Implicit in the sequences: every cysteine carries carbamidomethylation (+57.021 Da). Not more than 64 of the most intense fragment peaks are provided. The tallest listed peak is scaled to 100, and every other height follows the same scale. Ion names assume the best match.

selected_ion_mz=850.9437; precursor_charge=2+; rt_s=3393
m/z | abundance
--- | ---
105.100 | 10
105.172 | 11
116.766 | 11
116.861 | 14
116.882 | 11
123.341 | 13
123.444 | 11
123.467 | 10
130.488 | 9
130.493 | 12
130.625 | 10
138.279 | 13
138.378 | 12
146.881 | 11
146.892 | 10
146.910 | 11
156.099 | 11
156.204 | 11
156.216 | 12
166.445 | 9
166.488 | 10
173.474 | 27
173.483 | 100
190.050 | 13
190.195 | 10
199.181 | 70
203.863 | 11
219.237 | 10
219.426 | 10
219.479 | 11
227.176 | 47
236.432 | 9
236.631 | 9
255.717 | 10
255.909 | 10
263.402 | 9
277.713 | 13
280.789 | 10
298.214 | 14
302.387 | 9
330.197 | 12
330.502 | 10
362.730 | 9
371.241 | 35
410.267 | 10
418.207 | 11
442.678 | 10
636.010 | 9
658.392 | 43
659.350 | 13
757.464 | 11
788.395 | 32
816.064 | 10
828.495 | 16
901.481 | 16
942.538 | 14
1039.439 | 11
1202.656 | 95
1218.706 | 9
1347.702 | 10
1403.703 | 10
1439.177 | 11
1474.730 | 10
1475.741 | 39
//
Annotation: {"199.181": "a2", "227.176": "b2", "788.395": "y8", "901.481": "y9", "298.214": "b3", "659.350": "y7", "418.207": "y4", "1474.730": "y15"}
Best match: IIAATNTDLEAAVADGR
Estimated confidence: 90%
Mods: none
Precursor mass error: -0.7 ppm
Explained intensity: 20%
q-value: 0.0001
Measured neutral mass: 1699.873 Da
Probable second peptide in the scan: LIEGSPYNAVSTVPVR (2+, m/z 851.46): y3 371.241, y6 658.392, y7 757.464, y8 828.495, y9 942.538, y11 1202.656

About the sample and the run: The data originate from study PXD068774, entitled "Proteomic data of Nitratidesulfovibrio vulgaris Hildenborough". The sample material stems from Nitratidesulfovibrio vulgaris str. Hildenborough. Enzyme: trypsin. The mass spectrometer used was Orbitrap Fusion, with HCD as the fragmentation method.